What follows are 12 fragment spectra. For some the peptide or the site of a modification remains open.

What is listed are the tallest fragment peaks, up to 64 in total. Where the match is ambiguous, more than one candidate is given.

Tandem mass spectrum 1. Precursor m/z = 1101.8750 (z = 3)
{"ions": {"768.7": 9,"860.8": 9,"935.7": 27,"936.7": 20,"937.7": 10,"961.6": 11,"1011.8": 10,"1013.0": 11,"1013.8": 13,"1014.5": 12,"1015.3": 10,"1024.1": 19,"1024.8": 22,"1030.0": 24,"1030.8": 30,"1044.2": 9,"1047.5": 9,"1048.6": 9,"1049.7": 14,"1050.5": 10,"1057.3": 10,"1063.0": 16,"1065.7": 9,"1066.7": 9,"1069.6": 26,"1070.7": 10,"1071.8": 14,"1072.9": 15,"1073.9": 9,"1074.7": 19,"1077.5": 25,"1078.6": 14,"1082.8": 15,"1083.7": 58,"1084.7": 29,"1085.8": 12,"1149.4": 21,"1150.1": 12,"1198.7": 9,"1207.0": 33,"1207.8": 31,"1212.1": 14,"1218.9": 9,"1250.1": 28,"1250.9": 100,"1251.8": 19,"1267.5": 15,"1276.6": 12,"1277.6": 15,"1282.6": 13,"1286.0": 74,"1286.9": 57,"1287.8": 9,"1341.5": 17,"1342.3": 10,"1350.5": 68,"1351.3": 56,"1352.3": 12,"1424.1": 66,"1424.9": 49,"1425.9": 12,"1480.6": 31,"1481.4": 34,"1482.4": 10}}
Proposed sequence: TLQLFEASDEDSFVAIAQHVAELLN(+0.98)EGQAR picked at isotope +1 - 45%; TLQLFEASDEDSFVAIAQHVAELLNEGQ(+0.98)AR picked at isotope +1 - 5%; TLQLFEASDEDSFVAIAQHVAELLNEGQAR picked at isotope +2 - 5%; TLQLFEASDEDSFVAIAQ(+0.98)HVAELLNEGQAR picked at isotope +1 - 5%; anything else - 40%
A deamidated peptide is hard to tell from a heavier isotope of the unmodified one.
Peak annotations, taking the likeliest candidate:
y23^2 1250.9
y24^2 1286.0
y25^2 1350.5
y26^2 1424.1
y22^2 1207.0
y27^2 1480.6

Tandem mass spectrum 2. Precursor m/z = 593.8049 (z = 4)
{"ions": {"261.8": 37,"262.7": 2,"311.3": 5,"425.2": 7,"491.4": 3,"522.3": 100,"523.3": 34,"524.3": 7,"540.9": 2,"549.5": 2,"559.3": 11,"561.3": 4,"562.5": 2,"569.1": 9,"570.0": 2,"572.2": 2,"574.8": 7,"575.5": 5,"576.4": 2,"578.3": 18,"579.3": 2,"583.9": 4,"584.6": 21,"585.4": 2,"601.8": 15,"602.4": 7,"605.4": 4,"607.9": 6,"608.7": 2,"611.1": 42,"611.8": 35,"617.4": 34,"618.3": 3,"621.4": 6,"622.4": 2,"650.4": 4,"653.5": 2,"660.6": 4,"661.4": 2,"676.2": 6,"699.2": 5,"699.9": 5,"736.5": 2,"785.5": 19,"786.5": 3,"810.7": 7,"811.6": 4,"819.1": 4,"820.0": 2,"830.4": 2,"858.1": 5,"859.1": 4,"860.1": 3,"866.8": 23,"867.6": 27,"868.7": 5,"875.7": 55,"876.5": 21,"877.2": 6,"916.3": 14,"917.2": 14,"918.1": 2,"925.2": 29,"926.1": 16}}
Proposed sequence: QFDGKGTLDNIKGDFLVPSYR picked at isotope +2 - 90%
Taxon: Chlamydomonas reinhardtii
Peak annotations:
y4 522.3
b16^2 875.7
y4^2 261.8
b17^3 617.4
y4 M+1 523.3
b17^2 925.2
b16-18^2 or b16-17^2 866.8
b5-17 559.3
y3 425.2
y5 621.4
y5 M+1 622.4

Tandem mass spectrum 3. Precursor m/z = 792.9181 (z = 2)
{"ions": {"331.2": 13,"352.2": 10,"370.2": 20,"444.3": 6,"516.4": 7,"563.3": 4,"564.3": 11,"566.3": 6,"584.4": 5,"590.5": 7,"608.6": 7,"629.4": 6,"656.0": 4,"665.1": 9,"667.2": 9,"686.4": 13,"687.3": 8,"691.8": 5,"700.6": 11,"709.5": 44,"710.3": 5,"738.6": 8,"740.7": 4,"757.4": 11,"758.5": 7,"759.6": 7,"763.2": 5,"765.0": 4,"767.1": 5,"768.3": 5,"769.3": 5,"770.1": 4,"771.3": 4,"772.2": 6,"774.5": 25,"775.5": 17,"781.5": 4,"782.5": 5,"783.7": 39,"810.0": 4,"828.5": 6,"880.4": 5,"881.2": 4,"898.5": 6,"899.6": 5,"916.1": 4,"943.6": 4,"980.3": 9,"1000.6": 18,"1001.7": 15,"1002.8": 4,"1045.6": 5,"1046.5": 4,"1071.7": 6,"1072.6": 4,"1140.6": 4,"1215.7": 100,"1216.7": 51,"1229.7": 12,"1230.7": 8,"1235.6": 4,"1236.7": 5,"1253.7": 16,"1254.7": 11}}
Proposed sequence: LAAVGTAGDAAGGQLPSK picked at isotope +1 - 99%
Taxon: Chlamydomonas reinhardtii
Peak annotations:
p-18^2 783.7
y11 1000.6
b15 1253.7
y7 686.4
y3 331.2
y14 1229.7
b15 M+1 1254.7
y8 757.4
y16^2 700.6
y15^2 665.1
y14 M+1 1230.7
y7 M+1 687.3
y4 444.3
y6 629.4
y12 1071.7
b7-18 566.3
b11 898.5
y9 828.5
b15-17 1236.7
b7 584.4
b15-18 1235.6
y12 M+1 1072.6
b14 1140.6
y10 943.6

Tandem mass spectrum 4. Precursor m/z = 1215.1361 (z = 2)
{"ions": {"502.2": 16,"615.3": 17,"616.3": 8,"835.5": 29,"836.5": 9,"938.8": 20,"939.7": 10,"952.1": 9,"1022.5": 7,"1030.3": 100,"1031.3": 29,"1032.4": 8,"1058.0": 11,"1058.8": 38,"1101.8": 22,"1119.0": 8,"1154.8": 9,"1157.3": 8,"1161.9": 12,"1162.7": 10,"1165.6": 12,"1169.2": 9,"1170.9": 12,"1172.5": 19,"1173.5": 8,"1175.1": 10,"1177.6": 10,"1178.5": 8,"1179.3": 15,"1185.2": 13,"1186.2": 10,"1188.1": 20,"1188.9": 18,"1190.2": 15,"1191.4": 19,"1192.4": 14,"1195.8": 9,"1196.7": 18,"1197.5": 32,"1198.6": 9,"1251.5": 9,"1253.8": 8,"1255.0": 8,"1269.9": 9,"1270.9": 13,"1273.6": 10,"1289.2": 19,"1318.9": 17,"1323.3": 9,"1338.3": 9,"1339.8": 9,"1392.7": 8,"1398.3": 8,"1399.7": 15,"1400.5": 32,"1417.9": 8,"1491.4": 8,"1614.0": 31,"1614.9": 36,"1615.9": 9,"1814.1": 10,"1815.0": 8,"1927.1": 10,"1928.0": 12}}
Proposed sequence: LLSPEFQPVVEQLIGYLPDDR picked at isotope +1 - 75%; anything else - 25%
Peak annotations:
y14 M+1 1614.9
y14 1614.0
y7 835.5
y19^2 1101.8
y11 1318.9
y5 615.3
y4 502.2
b17 M+1 1928.0
y18^2 1058.0
b16 1814.1
b17 1927.1
y7 M+1 836.5
a12 1339.8
y12 1417.9
b16 M+1 1815.0
y5 M+1 616.3

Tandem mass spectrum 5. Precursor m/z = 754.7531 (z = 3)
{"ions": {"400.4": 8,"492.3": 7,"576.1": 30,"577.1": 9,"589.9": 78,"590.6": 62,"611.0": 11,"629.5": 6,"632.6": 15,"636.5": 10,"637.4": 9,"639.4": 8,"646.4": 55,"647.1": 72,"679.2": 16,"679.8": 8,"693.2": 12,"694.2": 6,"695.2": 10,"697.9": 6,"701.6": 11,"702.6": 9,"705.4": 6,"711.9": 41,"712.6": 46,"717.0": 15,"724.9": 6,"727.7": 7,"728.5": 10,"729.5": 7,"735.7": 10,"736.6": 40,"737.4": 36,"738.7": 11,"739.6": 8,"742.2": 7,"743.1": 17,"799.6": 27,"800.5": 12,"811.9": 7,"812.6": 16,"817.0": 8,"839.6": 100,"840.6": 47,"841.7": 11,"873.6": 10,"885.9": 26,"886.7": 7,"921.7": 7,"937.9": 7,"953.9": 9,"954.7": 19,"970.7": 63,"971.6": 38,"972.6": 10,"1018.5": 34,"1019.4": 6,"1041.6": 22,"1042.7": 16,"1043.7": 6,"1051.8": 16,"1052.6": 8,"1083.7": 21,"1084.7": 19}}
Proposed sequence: LLGAHFFSPAHIMPLLEIVR picked at isotope +1 - 99%
Taxon: Chlamydomonas reinhardtii
Peak annotations:
y7 839.6
b11^2 589.9
y8 970.7
b12^2 or y11^2 646.4
y7 M+1 840.6
b13^2 711.9
y8 M+1 971.6
y18^2 1018.5
y15^2 885.9
b10 1041.6
y9 1083.7
b10 M+1 1042.7
y19^3 717.0
y13^2 738.7
y10^2 611.0
y12^2 695.2
b8 or b16^2 873.6
b15^2 817.0
b6 639.4
y14^2 811.9
b5 492.3
y5 629.5

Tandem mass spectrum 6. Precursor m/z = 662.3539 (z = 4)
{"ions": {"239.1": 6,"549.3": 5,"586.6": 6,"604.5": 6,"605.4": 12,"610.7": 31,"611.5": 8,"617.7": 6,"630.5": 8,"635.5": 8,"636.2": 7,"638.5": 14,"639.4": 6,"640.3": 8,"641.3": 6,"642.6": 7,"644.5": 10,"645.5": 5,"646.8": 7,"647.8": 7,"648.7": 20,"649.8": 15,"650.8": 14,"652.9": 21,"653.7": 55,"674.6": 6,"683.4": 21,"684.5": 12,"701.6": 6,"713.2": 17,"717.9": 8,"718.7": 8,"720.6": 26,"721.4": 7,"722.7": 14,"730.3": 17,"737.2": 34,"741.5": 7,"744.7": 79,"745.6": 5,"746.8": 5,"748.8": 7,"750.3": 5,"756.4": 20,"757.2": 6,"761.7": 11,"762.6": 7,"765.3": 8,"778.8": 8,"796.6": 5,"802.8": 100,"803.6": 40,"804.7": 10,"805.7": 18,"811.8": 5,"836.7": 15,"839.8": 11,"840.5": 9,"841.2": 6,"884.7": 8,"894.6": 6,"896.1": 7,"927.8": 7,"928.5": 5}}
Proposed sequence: HTPAAGLAASSASSSKPPRPGSAPLTAR picked at isotope +3 - 65%; anything else - 35%
Peak annotations:
y26^3 802.8
y12^2 610.7
b15^2 648.7
b16^2 713.2
b14^2 605.4
y15^2 or b17^2 761.7
b2 239.1

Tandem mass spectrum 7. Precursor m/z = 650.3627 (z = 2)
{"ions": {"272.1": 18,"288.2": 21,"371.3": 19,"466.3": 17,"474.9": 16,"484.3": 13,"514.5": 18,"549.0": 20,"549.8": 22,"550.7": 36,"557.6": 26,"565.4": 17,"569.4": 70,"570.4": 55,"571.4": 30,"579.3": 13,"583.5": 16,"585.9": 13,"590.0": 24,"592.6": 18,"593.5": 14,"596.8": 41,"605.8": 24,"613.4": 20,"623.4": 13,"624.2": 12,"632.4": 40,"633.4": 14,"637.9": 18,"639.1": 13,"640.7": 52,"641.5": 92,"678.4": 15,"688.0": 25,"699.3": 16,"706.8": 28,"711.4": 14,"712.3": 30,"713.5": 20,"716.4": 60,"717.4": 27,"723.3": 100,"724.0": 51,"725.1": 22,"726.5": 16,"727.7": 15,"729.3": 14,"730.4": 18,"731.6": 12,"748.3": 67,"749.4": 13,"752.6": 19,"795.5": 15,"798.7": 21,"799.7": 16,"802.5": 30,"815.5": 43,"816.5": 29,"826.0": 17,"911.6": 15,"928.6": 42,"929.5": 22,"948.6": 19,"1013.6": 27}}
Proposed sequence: SLAVLVFGEHAR picked at isotope +1 - 99%
Taxon: Chlamydomonas reinhardtii
Peak annotations:
y5 569.4
y6 716.4
p-18^2 640.7
y7 815.5
y8 928.6
y7 M+1 816.5
y6 M+1 717.4
y8 M+1 929.5
b4 371.3
y9^2 514.5
b3 272.1
b7 730.4
b5-18 466.3
b6-18 565.4
b6 583.5
y8-17 911.6
b5 484.3

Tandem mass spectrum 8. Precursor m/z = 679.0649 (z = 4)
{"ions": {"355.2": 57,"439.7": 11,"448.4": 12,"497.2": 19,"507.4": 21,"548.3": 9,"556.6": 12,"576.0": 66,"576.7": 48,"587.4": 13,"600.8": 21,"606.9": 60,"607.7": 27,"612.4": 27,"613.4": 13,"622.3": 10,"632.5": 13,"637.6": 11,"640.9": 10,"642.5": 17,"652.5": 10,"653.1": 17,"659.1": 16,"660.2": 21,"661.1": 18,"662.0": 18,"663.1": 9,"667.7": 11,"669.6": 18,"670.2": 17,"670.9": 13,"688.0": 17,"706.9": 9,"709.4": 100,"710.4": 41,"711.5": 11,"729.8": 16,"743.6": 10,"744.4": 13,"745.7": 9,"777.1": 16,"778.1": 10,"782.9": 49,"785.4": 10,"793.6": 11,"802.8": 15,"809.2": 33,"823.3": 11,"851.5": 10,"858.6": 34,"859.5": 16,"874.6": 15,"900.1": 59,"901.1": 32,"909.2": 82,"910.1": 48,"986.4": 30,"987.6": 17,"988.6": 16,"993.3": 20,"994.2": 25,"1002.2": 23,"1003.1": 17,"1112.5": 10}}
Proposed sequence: WTHMLMADARPELYTWPDGQHR picked at isotope +2 - 98%
Taxon: Chlamydomonas reinhardtii
Peak annotations:
y6 709.4
b15^2 909.2
y14^3 576.0
b15-18^2 900.1
y6^2 355.2
y6 M+1 710.4
b14^2 858.6
b8 986.4
y5 612.4
b16^2 1002.2
y4 497.2
b13^2 777.1
y5 M+1 613.4
y7^2 448.4

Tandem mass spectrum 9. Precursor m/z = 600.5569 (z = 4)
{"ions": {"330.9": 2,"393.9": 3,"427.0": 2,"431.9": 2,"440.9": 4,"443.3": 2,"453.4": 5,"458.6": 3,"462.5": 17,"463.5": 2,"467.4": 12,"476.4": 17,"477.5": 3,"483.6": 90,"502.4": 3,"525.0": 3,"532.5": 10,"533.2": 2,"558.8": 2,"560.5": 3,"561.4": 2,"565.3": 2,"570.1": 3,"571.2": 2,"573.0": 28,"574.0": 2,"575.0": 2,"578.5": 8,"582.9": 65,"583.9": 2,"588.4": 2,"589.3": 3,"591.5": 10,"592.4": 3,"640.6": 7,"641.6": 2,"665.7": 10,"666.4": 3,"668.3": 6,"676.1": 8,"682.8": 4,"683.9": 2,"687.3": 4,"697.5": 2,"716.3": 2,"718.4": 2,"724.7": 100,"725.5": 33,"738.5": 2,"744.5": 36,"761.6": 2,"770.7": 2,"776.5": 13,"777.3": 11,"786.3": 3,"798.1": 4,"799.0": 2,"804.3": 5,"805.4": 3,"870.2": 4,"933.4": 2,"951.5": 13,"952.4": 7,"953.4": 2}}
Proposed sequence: APGRYDGSFPAYIGIFDKPAQK picked at isotope +1 - 99%
Taxon: Chlamydomonas reinhardtii
Peak annotations:
y13^2 724.7
y13^3 483.6
y20^3 744.5
b9^2 476.4
b9 951.5
b9-18^2 467.4
y14^3 532.5
y12^2 676.1
b9 M+1 952.4
y11^2 640.6
y6-18 668.3
b8 804.3
y14^2 798.1
y16^2 870.2
b8-18 786.3
b8 M+1 805.4

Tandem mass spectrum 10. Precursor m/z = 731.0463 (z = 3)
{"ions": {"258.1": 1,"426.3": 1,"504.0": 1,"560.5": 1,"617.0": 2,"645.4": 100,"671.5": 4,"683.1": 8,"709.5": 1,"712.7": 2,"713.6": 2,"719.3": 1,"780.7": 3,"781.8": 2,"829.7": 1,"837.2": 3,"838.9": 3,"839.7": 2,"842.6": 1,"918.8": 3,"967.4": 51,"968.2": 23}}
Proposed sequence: SGLPYLDLVLLHC(+57.02)PGEPGPR picked at isotope +1 - 90%
Taxon: Chlamydomonas reinhardtii
Peak annotations:
y17^3 645.4
y17^2 967.4
y18^3 683.1
y15^2 837.2
y16^2 918.8
y14^2 780.7
y11^2 617.0

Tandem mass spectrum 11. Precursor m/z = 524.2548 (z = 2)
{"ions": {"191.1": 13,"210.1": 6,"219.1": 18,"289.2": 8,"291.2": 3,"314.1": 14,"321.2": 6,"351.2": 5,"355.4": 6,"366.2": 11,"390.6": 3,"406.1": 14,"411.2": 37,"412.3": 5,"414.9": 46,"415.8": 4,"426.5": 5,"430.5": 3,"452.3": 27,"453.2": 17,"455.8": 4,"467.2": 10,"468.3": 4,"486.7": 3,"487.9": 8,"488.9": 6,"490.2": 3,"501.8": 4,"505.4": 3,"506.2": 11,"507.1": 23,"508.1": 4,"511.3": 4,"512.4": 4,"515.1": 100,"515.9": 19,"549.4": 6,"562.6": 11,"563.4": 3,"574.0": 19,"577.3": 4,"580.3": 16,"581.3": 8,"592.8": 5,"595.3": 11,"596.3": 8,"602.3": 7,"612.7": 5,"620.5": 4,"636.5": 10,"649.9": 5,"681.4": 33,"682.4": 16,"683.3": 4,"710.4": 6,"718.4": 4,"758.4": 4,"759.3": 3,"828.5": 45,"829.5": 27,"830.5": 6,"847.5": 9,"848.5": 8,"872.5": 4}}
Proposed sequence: AFFTQYNR picked at isotope +1 - 99%
Taxon: Chlamydomonas reinhardtii
Peak annotations:
p-18^2 515.1
y6^2 414.9
y6 828.5
y5 681.4
y3 452.3
y6 M+1 829.5
b2 219.1
y4 580.3
y5 M+1 682.4
a2 191.1
b3 366.2
b5 595.3
b4 467.2
y2 289.2
y4 M+1 581.3
b6 758.4
b5-18 577.3
b7 872.5
b4 M+1 468.3

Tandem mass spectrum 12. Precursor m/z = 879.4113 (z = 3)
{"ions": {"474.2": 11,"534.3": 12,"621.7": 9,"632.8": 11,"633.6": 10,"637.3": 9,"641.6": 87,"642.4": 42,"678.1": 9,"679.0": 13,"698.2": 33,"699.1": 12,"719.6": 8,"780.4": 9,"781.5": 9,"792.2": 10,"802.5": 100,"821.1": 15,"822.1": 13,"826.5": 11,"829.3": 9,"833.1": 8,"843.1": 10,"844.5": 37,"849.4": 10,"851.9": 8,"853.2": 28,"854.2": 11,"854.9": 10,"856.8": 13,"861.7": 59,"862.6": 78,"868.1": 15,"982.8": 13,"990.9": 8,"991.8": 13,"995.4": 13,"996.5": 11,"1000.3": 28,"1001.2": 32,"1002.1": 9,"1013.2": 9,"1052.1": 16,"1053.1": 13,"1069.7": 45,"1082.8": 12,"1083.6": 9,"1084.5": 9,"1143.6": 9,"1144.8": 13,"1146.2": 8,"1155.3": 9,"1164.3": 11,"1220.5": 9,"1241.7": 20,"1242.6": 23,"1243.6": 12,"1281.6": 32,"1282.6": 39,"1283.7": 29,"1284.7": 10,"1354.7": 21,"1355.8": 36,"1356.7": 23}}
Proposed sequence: YFYYPFNFVLPTGDMFVWSNK picked at isotope +1 - 55%; YFYYPFN(+0.98)FVLPTGDMFVWSNK - 30%
A deamidated peptide is hard to tell from a heavier isotope of the unmodified one.
Peak annotations, taking the likeliest candidate:
y11^2 641.6
y12^2 698.2
y11 1281.6
y17^2 1000.3
b10 1354.7
b9 1241.7
y14^2 821.1
b18^2 1144.8
b7 995.4
y4 534.3
b3 474.2
y6 780.4
b4 637.3
b10^2 678.1

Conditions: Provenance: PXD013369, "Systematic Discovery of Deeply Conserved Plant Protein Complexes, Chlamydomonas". The sample under study is from Chlamydomonas reinhardtii. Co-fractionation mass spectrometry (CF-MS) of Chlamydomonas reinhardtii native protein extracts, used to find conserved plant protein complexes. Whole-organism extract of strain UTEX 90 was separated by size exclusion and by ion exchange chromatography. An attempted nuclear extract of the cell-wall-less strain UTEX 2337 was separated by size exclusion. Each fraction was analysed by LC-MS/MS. Conditions of this sample: run type: fraction series; strain: UTEX 2337 (cell wall-less); material: whole cells; extract: nuclear extract (CelLytic PN kit); method: size exclusion fractionation (BioSep-SEC-s4000), Orbitrap Fusion; fraction: 34. Proteolytic enzyme: trypsin. The fragment scans are low resolution (about ±0.5 m/z).